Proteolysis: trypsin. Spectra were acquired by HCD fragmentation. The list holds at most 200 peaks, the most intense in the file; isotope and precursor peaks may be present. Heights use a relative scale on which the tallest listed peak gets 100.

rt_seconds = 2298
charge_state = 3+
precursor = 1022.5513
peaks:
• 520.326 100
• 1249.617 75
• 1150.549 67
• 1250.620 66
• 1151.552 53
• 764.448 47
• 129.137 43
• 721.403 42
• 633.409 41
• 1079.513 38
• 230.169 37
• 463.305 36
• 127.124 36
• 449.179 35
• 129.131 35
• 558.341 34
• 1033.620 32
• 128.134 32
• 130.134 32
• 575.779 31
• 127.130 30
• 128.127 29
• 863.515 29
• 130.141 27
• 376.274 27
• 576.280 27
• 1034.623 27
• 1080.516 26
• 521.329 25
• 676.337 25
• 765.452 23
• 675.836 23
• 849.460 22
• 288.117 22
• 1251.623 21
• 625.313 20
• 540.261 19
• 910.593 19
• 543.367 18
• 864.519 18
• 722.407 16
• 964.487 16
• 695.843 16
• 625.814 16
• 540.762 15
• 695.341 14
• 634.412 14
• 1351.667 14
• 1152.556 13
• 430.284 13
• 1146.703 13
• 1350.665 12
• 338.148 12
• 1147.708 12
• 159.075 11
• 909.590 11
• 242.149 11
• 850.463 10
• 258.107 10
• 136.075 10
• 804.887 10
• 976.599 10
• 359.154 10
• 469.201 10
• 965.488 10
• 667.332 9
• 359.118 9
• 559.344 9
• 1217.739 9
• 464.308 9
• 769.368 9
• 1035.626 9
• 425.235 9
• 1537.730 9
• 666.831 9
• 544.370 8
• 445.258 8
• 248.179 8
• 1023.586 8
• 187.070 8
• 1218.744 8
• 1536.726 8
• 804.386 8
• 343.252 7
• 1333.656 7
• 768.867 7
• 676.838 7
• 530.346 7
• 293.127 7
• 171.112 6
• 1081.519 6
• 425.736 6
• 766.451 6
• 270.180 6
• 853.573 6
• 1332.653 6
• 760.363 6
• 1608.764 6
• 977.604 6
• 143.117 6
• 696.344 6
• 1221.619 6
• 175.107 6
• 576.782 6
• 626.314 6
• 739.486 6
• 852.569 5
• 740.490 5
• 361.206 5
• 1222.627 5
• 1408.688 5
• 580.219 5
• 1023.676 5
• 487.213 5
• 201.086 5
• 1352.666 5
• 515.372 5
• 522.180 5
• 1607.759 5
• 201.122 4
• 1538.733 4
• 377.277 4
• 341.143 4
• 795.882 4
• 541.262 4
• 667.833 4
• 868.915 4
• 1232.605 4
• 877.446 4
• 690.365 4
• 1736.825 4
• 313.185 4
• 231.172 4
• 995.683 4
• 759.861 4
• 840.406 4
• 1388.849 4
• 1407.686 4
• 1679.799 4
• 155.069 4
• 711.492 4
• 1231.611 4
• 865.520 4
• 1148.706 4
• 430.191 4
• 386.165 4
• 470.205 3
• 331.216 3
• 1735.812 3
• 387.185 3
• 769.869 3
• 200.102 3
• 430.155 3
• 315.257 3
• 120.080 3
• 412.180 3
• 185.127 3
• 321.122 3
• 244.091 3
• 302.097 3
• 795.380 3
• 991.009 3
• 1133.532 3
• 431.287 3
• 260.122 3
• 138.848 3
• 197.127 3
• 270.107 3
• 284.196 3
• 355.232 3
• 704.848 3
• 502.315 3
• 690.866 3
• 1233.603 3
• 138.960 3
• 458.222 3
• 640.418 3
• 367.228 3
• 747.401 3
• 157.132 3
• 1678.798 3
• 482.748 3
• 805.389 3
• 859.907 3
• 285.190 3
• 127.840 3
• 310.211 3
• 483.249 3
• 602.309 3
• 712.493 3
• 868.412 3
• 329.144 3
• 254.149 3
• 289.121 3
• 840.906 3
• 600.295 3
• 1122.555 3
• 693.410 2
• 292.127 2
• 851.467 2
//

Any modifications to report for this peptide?
Yep: a TMT 6/10/11-plex tag on the N-terminus and a TMT 6/10/11-plex tag on K26.

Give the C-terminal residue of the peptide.
Lysine, i.e. K.

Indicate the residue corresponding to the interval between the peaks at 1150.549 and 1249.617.
Measured gap 99.068 versus residue mass 99.068: a match to valine (V).

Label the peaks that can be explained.
ion	m/z
y1 +K[TMT6plex]	376.27
y2 +S	463.31
y3 +G	520.33
y4 +L	633.41
y5 +M	764.45
y6 +V	863.52
y7 +L	976.60
y8 +G	1033.62
y9 +L	1146.70
y10 +A	1217.74
b1 +[TMT6plex]-T	331.22
b2 +N	445.26
b3 +L	558.34
b4 +Y	721.40
b5 +Q	849.46
b6 +D	964.49
b7 +D	1079.51
b8 +A	1150.55
b9 +V	1249.62
b10 +T	1350.67
b11 +G	1407.69
b12 +E	1536.73
b13 +A	1607.76
b14 +A	1678.80
b15 +G	1735.81
y3-H2O	502.32
b8-NH3	1133.53
b9-H2O	1231.61
b10-H2O	1332.65
a3	530.35
a4	693.41
a8	1122.56
a9	1221.62
int AV-CO	143.12
int LA-CO	157.13
int TG	159.08
int AV	171.11
int LA	185.13
int DA	187.07
int AAG	200.10
int EA	201.09
int VT	201.12
int AGL	242.15
int QD	244.09
int GEA	258.11
int TGE-H2O	270.11
int GLV	270.18
int LGL	284.20
int TGE	288.12
int YQ	292.13
int DDA	302.10
int AAGL	313.19
int GEAA	329.14
int GLAL	355.23
int QDD	359.12
int TGEA	359.15
int DAVT	387.19
int QDDA	430.16
int YQDD	522.18
Imm-Y	136.08
cleaved tag	230.17
reporter ion	127.12
reporter ion	127.13
reporter ion	128.13
reporter ion	128.13
reporter ion	129.13
reporter ion	129.14
reporter ion	130.13
reporter ion	130.14
cleaved tag M+1	231.17
int TGE M+1	289.12
y1 M+1	377.28
y2 M+1	464.31
y3 M+1	521.33
b3 M+1	559.34
y4 M+1	634.41
b4 M+1	722.41
y5 M+1	765.45
y5 M+2	766.45
b5 M+1	850.46
b5 M+2	851.47
y6 M+1	864.52
y6 M+2	865.52
b6 M+1	965.49
y7 M+1	977.60
y8 M+1	1034.62
y8 M+2	1035.63
b7 M+1	1080.52
b7 M+2	1081.52
y9 M+1	1147.71
y9 M+2	1148.71
b8 M+1	1151.55
b8 M+2	1152.56
y10 M+1	1218.74
a9 M+1	1222.63
b9-H2O M+1	1232.61
b9-H2O M+2	1233.60
b9 M+1	1250.62
b9 M+2	1251.62
b10-H2O M+1	1333.66
b10 M+1	1351.67
b10 M+2	1352.67
b11 M+1	1408.69
b12 M+1	1537.73
b12 M+2	1538.73
b13 M+1	1608.76
b14 M+1	1679.80
b15 M+1	1736.83

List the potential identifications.
[TMT6plex]-TNLYQDDAVTGEAAGLALGLVMLGSK[TMT6plex] (confidence 0.99)

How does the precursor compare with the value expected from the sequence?
Calculated m/z: 1022.5580; error: -6.5 ppm.